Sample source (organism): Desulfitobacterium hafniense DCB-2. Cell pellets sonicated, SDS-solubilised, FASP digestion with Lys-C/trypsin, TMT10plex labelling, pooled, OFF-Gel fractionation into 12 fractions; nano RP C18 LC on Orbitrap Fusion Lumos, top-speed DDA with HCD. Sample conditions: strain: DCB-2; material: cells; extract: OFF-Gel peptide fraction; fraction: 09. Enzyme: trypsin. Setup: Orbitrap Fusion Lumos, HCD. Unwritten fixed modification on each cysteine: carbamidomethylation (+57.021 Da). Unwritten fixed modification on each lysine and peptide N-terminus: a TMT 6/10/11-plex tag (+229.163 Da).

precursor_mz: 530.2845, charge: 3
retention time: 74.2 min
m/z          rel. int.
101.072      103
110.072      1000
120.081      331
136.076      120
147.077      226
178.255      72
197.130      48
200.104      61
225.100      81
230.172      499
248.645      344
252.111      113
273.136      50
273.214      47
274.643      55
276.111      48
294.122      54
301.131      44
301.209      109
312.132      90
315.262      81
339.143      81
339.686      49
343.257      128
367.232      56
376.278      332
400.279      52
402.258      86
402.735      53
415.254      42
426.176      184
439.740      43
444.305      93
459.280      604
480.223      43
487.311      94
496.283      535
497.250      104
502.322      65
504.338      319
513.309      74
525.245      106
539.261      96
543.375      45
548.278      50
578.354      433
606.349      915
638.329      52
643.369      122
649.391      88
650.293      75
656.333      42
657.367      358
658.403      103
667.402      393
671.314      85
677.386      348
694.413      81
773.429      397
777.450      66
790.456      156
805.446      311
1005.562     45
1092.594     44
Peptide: ATGFAQLSSHNVQ
Match confidence: 99%
Modified residues: only the fixed ones
Monoisotopic mass: 1587.8208 Da
Source protein: Pyruvate:ferredoxin oxidoreductase (Dhaf_0054, B8FY18)
Position in protein: 134-146
Neutral mass: 1587.832 Da
Termini: one end was not made by the enzyme
Annotation:
imm. H: 110.072
b4: 606.349
b3: 459.280
cleaved tag: 230.172
a4: 578.354
b5: 677.386
imm. F: 120.081
b6: 805.446
y1: 147.077
int. SSHN: 426.176
b1: 301.209
y4: 497.250
imm. Q: 101.072
int. SSH: 312.132
a5: 649.391
b2: 402.258
y6: 671.314
int. SHN: 339.143
a6: 777.450
int. SSH-H2O: 294.122
a1: 273.214
b8: 1005.562
b9: 1092.594
y4-NH3: 480.223